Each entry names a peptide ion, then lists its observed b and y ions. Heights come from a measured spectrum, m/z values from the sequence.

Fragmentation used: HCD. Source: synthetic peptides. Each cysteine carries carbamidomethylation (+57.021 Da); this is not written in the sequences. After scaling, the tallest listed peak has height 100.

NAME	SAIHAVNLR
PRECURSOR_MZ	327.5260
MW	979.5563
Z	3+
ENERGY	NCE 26
# mass	I	Ion
159.076	11	b2
175.119	12	y1
205.113	1	b4^2
288.203	13	y2
355.209	100	y6^2
402.246	20	y3
409.219	5	b4
411.751	25	y7^2
447.269	22	y8^2
480.257	4	b5
501.314	19	y4
572.352	68	y5
709.410	17	y6

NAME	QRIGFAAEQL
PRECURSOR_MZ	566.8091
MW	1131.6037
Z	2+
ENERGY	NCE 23
# mass	I	Ion
132.102	21	y1
260.160	34	y2
285.167	6	b2
337.193	3	b6^2
372.711	10	b7^2
389.203	8	y3
398.251	6	b3
437.233	36	b8^2
455.272	3	b4
460.240	5	y4
501.262	57	b9^2
531.277	5	y5
602.341	15	b5
673.378	29	b6
744.415	56	b7
848.451	5	y8
873.458	100	b8
1001.516	17	b9

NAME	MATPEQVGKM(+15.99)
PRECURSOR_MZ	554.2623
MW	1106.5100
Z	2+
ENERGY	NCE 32
# mass	I	Ion
166.053	100	y1
203.085	72	b2
294.148	30	y2
304.133	40	b3
351.170	40	y3
402.700	75	y7^2
450.238	28	y4
453.223	32	y8^2
578.297	16	y5
707.339	18	y6
804.392	89	y7
905.440	20	y8
942.471	6	b9
976.477	9	y9

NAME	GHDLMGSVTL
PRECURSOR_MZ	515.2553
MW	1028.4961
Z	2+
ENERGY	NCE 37
# mass	I	Ion
132.102	57	y1
195.088	41	b2
233.150	100	y2
310.115	70	b3
423.199	41	b4
554.239	26	b5
611.261	21	b6
698.293	49	b7
797.361	11	b8

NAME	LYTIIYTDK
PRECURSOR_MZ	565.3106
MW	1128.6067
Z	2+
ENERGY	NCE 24
# mass	I	Ion
147.113	2	y1
262.140	2	y2
277.155	36	b2
363.187	4	y3
378.202	12	b3
427.237	3	y7^2
491.286	3	b4
508.769	2	y8^2
526.251	14	y4
639.335	26	y5
752.419	19	y6
853.467	100	y7
1016.530	12	y8

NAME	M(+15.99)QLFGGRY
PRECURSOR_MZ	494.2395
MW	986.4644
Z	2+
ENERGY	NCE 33
# mass	I	Ion
182.081	9	y1
276.101	36	b2
300.150	3	y5^2
338.182	5	y2
389.185	22	b3
395.204	9	y3
452.225	53	y4
599.294	100	y5
712.378	70	y6
840.436	10	y7

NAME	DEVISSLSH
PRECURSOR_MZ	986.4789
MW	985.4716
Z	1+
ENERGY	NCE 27
# mass	I	Ion
156.077	49	y1
243.109	86	y2
245.077	33	b2
344.145	100	b3
356.193	41	y3
443.225	51	y4
457.229	66	b4
530.257	92	y5
544.261	25	b5
631.293	18	b6
643.341	39	y6
742.409	18	y7
744.377	12	b7
831.409	23	b8
871.452	12	y8